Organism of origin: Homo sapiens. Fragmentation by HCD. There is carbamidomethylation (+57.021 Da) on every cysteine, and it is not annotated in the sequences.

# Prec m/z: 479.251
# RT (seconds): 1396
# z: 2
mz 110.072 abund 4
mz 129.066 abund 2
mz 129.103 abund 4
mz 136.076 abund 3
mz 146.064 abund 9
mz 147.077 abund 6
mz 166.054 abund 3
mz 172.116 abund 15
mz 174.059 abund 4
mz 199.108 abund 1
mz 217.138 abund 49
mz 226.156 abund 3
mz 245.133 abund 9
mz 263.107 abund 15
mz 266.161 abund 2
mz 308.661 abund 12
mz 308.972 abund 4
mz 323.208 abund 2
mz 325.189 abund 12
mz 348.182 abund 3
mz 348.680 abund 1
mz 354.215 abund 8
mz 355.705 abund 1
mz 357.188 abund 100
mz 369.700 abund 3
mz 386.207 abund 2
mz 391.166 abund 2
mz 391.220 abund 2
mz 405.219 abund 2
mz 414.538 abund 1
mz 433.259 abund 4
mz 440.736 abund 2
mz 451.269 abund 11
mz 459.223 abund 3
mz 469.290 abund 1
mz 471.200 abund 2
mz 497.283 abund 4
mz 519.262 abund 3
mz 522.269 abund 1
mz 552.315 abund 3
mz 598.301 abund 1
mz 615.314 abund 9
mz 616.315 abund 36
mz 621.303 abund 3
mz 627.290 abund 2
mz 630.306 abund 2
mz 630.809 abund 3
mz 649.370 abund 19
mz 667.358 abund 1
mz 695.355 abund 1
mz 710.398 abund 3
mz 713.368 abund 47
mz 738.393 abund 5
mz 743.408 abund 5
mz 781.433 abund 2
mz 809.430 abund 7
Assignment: MLPPKQPM(+15.99)
Probability: 99%
Next best: none found
PTMs: oxidation on M8 | Monoisotopic mass: 956.4823 Da | From protein: TOX high mobility group box family member 2 (TOX2, Q96NM4) | Location: 321-328 | Neutral mass: 956.487 Da
Fragment assignments:
y1: 166.054
y2-CH4SO: 199.108
a2: 217.138
PK internal: 226.156
b2: 245.133
y2: 263.107
y5++: 308.661
PPK internal: 323.208
y6-CH4SO++: 325.189
PKQ internal: 354.215
y6++: 357.188
y3: 391.166
y7-NH3++: 405.219
PPKQ internal: 451.269
y4: 519.262
y5-CH4SO: 552.315
y5: 616.315
y6-CH4SO: 649.370
y6: 713.368
y7-NH3: 809.430